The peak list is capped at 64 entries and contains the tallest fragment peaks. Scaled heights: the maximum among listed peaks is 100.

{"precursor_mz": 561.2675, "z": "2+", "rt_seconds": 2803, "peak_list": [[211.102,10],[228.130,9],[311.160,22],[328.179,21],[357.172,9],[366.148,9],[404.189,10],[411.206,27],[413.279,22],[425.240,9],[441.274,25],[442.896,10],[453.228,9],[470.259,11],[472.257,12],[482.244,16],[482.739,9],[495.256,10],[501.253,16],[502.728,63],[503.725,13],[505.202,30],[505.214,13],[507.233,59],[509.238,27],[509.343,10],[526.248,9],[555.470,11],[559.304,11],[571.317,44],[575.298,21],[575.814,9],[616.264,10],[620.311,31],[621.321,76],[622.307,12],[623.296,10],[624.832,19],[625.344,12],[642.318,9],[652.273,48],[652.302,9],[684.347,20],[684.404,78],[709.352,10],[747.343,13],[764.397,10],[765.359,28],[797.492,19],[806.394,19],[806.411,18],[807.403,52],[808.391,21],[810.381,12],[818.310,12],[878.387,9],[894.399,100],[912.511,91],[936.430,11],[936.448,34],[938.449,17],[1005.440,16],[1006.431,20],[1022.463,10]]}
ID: VQELFDFSH (very strong)
Modified residues: none
Precursor error: +1.4 ppm
Explained intensity: 24%
Cleavages seen: 5 of 8
Source protein: Flavin reductase like domain-containing protein (NEF87_004227, A0ABY6HWP9)
Organism: Candidatus Lokiarchaeum
Observed mass: 1120.520 Da
Interpreted peaks:
m/z 228.130: b2
m/z 357.172: b3
m/z 453.228: b4-NH3
m/z 470.259: b4
m/z 502.728: y8-H2O^2
m/z 505.202: y4
m/z 652.273: y5
m/z 747.343: y6-H2O
m/z 765.359: y6
m/z 894.399: y7
m/z 1005.440: y8-NH3
m/z 1022.463: y8

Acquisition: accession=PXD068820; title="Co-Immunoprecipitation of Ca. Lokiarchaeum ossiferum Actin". Species: Candidatus Lokiarchaeum ossiferum. Sample details: material: formaldehyde-crosslinked cell lysate; treatment: IgG beads (control); extract: immunoprecipitation, on-bead digest. Digested with trypsin. MS used: timsTOF HT.